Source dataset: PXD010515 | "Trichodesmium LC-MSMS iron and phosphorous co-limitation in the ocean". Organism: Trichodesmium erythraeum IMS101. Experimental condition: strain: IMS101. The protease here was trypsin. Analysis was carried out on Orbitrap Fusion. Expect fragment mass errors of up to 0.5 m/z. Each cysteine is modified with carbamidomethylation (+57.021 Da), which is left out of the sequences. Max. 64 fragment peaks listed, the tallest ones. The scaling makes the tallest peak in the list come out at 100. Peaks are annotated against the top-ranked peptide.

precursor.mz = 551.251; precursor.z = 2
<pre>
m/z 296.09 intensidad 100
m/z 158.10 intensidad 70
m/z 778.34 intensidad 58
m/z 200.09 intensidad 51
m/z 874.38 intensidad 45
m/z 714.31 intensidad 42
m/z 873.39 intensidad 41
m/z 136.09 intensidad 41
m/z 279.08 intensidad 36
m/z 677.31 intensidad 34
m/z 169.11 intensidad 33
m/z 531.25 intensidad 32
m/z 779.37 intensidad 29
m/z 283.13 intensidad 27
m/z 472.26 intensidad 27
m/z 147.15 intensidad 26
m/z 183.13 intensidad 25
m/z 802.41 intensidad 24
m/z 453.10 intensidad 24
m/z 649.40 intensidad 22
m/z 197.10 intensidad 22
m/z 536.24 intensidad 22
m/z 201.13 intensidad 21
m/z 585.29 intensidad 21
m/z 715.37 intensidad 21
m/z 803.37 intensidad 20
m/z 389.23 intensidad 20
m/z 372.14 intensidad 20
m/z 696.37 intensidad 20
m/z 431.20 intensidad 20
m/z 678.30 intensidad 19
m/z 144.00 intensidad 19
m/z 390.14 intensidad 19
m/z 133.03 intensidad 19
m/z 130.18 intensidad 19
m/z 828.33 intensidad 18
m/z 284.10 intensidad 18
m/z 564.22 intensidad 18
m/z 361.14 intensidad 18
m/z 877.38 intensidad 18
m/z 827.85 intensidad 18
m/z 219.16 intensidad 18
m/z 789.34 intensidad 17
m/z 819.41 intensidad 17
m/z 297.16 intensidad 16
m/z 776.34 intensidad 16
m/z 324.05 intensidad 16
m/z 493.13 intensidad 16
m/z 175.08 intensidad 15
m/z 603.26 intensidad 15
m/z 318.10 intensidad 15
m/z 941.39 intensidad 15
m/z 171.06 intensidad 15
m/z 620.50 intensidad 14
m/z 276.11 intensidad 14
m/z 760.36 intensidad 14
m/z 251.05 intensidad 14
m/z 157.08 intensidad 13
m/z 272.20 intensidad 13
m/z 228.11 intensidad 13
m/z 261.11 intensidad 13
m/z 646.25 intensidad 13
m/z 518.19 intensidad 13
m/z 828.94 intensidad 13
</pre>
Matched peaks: 147.15 [y1]; 276.11 [y2]; 389.23 [y3]; 536.24 [y4]; 649.40 [y5]; 778.34 [y6]; 941.39 [y7]; 324.05 [b2]; 453.10 [b3]; 372.14 [y3-NH3]; 518.19 [y4-H2O]; 760.36 [y6-H2O]; 133.03 [a1]; 296.09 [a2]; 136.09 [imm. Y]; 779.37 [y6 13C]
Proposed peptides:
* CYEIM[+15.9949]LEK, probability 0.99
Formula: C47H76N10O16S2
Share of listed intensity explained: 29%
Cleavages seen: 7 of 7
Taxon: Trichodesmium erythraeum
Observed mass: 1100.487 Da